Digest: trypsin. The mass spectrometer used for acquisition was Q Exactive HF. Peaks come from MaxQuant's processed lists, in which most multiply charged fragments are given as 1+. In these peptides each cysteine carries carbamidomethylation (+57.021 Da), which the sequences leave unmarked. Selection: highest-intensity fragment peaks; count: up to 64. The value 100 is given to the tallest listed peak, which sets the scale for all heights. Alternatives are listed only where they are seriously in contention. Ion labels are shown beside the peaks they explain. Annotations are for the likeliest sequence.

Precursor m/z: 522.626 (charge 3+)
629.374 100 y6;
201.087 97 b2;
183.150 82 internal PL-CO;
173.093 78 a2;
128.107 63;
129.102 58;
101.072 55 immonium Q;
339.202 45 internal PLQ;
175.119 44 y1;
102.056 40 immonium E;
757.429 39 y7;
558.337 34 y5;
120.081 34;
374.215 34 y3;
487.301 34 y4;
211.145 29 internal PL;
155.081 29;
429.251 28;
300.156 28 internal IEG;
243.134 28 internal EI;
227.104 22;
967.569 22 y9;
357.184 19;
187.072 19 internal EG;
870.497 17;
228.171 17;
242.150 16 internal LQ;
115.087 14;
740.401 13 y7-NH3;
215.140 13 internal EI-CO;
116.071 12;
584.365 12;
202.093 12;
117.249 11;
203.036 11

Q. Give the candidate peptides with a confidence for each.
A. AEIEGVPLQAALQAR
Confidence: near certain, 99%
Other possibilities: nothing close